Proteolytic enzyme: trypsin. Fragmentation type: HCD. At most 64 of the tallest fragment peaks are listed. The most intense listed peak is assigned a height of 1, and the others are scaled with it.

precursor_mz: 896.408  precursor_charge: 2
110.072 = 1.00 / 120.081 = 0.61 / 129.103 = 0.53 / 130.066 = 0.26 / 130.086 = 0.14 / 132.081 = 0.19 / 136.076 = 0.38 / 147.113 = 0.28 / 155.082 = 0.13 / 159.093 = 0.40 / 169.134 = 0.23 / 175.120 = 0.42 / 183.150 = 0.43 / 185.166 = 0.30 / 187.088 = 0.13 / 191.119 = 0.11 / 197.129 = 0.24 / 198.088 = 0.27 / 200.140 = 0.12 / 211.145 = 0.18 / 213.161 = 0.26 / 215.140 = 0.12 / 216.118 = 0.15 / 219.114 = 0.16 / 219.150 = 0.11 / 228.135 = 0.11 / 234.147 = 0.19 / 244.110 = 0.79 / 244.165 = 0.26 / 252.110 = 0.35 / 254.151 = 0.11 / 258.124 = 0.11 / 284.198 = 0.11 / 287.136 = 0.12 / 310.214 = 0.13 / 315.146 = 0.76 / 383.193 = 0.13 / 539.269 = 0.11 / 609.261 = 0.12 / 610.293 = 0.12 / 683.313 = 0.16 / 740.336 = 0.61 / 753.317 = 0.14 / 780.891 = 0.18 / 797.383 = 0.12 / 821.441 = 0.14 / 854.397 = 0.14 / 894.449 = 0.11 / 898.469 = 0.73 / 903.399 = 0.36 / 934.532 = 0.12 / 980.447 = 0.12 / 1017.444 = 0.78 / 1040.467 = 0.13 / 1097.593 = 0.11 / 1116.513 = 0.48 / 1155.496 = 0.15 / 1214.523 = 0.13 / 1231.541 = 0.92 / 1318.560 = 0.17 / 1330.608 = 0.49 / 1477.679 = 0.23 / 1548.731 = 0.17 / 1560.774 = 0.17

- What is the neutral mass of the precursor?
  Evaluating 2 × (m/z − 1.00728) gives 1790.801 Da.

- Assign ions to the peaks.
  120.081 [Imm-F] | 136.076 [Imm-Y] | 159.093 [Imm-W] | 175.120 [y1] | 191.119 [int. AF-28] | 219.114 [int. AF] | 244.110 [b2] | 258.124 [int. WA] | 315.146 [b3] | 609.261 [y6-17] | 683.313 [y7] | 740.336 [y8] | 903.399 [y9] | 1017.444 [y10] | 1116.513 [y11] | 1214.523 [y12-17] | 1231.541 [y12] | 1330.608 [y13] | 1477.679 [y14]

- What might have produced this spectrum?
  GWAFVDVNYGGSSGYGR 99%

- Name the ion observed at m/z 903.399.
  Peak at m/z 903.399, assigned y9: the last 9 residues (YGGSSGYGR), charge 1+.

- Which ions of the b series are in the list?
  b2 and b3.

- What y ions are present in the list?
  y1, y7, y8, y9, y10, y11, y12, y13 and y14.